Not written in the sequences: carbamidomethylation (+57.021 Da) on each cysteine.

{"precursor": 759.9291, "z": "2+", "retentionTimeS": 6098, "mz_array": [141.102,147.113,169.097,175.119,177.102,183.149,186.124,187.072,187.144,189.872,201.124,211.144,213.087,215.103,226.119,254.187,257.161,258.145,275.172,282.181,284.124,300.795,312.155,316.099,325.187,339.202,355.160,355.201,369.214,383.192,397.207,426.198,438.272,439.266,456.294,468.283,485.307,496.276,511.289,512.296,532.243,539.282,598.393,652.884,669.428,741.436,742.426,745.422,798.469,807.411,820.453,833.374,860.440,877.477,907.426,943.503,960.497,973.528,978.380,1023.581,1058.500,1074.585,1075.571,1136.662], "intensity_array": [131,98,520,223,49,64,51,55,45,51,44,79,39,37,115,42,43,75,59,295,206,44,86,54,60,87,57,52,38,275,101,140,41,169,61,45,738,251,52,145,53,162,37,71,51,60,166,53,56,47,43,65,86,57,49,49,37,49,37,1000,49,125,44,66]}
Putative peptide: VDPALPQEAIPLQK [firm]
Modifications: none
Calculated monoisotopic mass: 1517.8453 Da
Backbone bonds with an ion: 10 of 13
From protein: Extracellular matrix protein 1 (Ecm1, Q62894)
Position in protein: 107-120
Order taken from the database: V1-D2, P6-Q7, P11-L12
What each peak is: 1023.581 y9+; 485.307 y4+; 169.097 internal PA; 282.181 internal PAL; 383.192 b4+; 496.276 b5+; 284.124 internal DPA; 539.282 internal PQEAI; 512.296 y9++; 426.198 internal PQEA; 141.102 internal PA-CO; 226.119 internal PQ; 397.207 internal DPAL; 147.113 y1+; 339.202 internal LPQ; 312.155 b3+; 211.144 internal LP; 258.145 y2-NH3+; 652.884 y12++; 1136.662 y10+; 183.149 internal LP-CO; 275.172 y2+; 355.160 internal PQE; 798.469 y7+; 669.428 y6+; 468.283 y4-NH3+; 257.161 y2-H2O+; 213.087 internal DP; 215.103 b2+; 598.393 y5+

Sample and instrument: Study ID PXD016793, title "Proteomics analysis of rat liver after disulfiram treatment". The biological material was derived from Rattus norvegicus. The sample: strain: Sprague-Dawley; material: liver; treatment: disulfiram; dose: 100 mg/kg body weight; medium: standard diet; time: 12 weeks. Digestion: trypsin. The instrument in this experiment was Q Exactive; ions were fragmented by HCD.